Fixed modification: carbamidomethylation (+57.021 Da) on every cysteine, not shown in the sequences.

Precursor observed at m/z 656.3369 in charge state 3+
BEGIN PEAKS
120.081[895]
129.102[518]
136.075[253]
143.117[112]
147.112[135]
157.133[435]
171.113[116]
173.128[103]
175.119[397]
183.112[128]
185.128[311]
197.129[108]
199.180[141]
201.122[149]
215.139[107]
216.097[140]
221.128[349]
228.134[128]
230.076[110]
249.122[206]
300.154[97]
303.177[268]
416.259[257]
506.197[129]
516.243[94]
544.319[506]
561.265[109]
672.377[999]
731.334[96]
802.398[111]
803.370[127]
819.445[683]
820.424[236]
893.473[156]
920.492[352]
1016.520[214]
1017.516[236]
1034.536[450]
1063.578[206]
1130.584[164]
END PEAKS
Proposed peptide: LADNFSTALNTFQQLQR - firm, 99%
Modified residues: none | Matched intensity: 72% | Cleavages seen: 11 of 16 | Order not fixed by the main ion series: L1-A2, N4-F5, S6-L9
Annotation: 175.12 y1; 303.18 y2; 416.26 y3; 544.32 y4; 672.38 y5; 819.45 y6; 920.49 y7; 1034.54 y8; 185.13 b2; 300.15 b3; 561.27 b5; 1016.52 y8-H2O; 1017.52 y8-NH3; 1130.58 y9-NH3; 731.33 b7-H2O; 157.13 a2; 216.10 NT internal; 221.13 TF-CO internal; 228.13 LN internal; 230.08 DN internal; 249.12 TF internal; 120.08 immonium F

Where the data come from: The protein sample was treated with trypsin for digestion. Fragmentation mode: HCD.